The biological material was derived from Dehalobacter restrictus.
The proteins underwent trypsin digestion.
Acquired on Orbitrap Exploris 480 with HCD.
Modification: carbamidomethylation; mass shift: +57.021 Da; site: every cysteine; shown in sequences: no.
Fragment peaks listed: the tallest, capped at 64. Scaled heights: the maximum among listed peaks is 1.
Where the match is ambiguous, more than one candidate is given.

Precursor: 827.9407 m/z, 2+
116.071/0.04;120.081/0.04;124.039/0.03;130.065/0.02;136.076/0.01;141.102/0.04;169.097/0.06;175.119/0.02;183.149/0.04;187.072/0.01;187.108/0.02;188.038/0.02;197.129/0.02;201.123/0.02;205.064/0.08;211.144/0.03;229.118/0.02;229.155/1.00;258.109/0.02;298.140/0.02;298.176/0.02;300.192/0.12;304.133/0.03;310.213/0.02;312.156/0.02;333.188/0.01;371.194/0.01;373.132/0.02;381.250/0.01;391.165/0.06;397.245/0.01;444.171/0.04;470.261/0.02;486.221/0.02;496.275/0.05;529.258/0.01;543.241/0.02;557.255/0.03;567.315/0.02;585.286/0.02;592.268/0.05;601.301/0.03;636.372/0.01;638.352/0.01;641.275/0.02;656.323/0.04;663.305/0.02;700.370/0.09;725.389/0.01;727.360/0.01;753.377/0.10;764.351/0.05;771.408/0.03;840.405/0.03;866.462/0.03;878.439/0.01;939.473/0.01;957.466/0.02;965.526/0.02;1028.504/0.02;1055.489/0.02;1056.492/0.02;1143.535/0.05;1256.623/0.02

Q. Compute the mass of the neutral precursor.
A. Neutral mass = 2 × (m/z − 1.00728) = 1653.867 Da.

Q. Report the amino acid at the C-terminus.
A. Residue: leucine or isoleucine (L/I).

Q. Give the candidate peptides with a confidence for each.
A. GM[Oxidation]VSPLVADAADIVAPI
Conf.: secure, 99%

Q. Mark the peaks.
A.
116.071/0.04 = none;120.081/0.04 = none;124.039/0.03 = none;130.065/0.02 = none;136.076/0.01 = none;141.102/0.04 = internal-AP-CO;169.097/0.06 = internal-AP;175.119/0.02 = none;183.149/0.04 = none;187.072/0.01 = internal-AD;187.108/0.02 = internal-VS;188.038/0.02 = none;197.129/0.02 = none;201.123/0.02 = internal-DI-CO;205.064/0.08 = b(2)+;211.144/0.03 = y(2)-H2O+;229.118/0.02 = internal-DI;229.155/1.00 = y(2)+;258.109/0.02 = internal-ADA;298.140/0.02 = none;298.176/0.02 = internal-SPL;300.192/0.12 = y(3)+;304.133/0.03 = b(3)+;310.213/0.02 = internal-PLV;312.156/0.02 = none;333.188/0.01 = none;371.194/0.01 = internal-AADI;373.132/0.02 = none;381.250/0.01 = y(4)-H2O+;391.165/0.06 = b(4)+;397.245/0.01 = internal-VSPL;444.171/0.04 = none;470.261/0.02 = none;486.221/0.02 = none;496.275/0.05 = internal-PLVAD;529.258/0.01 = none;543.241/0.02 = none;557.255/0.03 = none;567.315/0.02 = internal-PLVADA;585.286/0.02 = none;592.268/0.05 = none;601.301/0.03 = b(6)+;636.372/0.01 = b(7)-CH4SO+;638.352/0.01 = none;641.275/0.02 = none;656.323/0.04 = none;663.305/0.02 = none;700.370/0.09 = b(7)+;725.389/0.01 = none;727.360/0.01 = none;753.377/0.10 = none;764.351/0.05 = none;771.408/0.03 = b(8)+;840.405/0.03 = none;866.462/0.03 = y(9)-H2O+;878.439/0.01 = none;939.473/0.01 = none;957.466/0.02 = b(10)+;965.526/0.02 = none;1028.504/0.02 = b(11)+;1055.489/0.02 = none;1056.492/0.02 = none;1143.535/0.05 = b(12)+;1256.623/0.02 = b(13)+

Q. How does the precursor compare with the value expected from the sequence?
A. The error is +1.3 ppm relative to the theoretical m/z of 827.9397.

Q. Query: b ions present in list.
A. b2, b3, b4, b6, b7, b8, b10, b11, b12 and b13.